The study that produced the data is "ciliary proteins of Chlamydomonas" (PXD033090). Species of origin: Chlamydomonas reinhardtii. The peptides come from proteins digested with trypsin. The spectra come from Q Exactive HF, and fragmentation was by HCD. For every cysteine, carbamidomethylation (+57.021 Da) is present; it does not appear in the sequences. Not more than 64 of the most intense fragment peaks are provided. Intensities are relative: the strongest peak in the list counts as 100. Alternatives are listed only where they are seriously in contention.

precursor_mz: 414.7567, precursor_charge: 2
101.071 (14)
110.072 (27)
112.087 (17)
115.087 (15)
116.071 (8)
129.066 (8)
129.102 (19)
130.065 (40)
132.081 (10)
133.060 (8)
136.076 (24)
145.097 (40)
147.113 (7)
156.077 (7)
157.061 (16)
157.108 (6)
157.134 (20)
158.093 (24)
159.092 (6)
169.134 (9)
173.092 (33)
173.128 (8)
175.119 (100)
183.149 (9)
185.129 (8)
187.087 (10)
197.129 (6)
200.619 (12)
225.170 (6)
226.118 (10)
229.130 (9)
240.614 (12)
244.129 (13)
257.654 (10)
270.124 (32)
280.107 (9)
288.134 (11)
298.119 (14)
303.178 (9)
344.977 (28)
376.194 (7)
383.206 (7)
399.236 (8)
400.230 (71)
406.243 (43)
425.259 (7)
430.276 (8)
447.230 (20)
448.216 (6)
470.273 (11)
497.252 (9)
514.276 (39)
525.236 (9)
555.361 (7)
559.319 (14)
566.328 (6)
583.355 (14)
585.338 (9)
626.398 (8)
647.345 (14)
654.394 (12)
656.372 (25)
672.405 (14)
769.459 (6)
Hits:
1) RLEALAR [0.75]
2) LREAIAR [0.20]
More than one sequence is compatible with the scan.
Measured neutral mass: 827.499 Da
Fragment ions, assuming the first: y1 = 175.12 | y4 = 430.28 | y5 = 559.32 | y6 = 672.41 | b3 = 399.24 | b4 = 470.27 | b5 = 583.36 | b6 = 654.39 | y1-H2O = 157.11 | y1-NH3 = 158.09 | y2-NH3 = 229.13 | b5-NH3 = 566.33 | a5 = 555.36 | a6 = 626.40 | p-NH3++ = 406.24 | imm. R-NH3 = 112.09